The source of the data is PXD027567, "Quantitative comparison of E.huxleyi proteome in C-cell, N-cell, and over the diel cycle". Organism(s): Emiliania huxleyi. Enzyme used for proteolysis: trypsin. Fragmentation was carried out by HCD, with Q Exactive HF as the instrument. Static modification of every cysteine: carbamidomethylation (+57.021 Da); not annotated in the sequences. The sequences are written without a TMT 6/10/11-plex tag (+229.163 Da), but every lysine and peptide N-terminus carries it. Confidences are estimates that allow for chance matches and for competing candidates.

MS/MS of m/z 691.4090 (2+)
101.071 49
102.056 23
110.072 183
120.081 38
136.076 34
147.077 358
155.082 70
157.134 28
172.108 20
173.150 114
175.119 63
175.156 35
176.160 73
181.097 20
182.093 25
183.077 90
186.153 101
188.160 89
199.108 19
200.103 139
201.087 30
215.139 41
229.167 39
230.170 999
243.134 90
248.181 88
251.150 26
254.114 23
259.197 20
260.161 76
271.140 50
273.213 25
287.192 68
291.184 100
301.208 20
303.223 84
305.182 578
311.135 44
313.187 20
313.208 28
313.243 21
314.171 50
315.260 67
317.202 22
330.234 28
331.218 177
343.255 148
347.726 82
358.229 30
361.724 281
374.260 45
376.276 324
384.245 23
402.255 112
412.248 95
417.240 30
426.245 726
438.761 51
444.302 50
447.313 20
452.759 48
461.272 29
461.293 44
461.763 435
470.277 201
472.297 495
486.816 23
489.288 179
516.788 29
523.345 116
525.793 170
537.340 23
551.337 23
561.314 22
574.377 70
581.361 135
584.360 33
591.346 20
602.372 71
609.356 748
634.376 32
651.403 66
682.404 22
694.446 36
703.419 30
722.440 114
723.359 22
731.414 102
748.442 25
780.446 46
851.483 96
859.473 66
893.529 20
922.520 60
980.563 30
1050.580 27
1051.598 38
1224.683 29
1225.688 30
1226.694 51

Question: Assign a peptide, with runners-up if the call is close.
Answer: TASLEQFK, probability 99%

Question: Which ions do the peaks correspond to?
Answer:
mz,ion
376.276,y1
523.345,y2
651.403,y3
780.446,y4
893.529,y5
980.563,y6
1051.598,y7
331.218,b1
402.255,b2
489.288,b3
602.372,b4
731.414,b5
859.473,b6
634.376,y3-NH3
384.245,b2-H2O
584.360,b4-H2O
303.223,a1
374.260,a2
461.293,a3
574.377,a4
703.419,a5
682.404,precursor-H2O++
101.071,imm(Q)
102.056,imm(E)
120.081,imm(F)
230.170,tag ion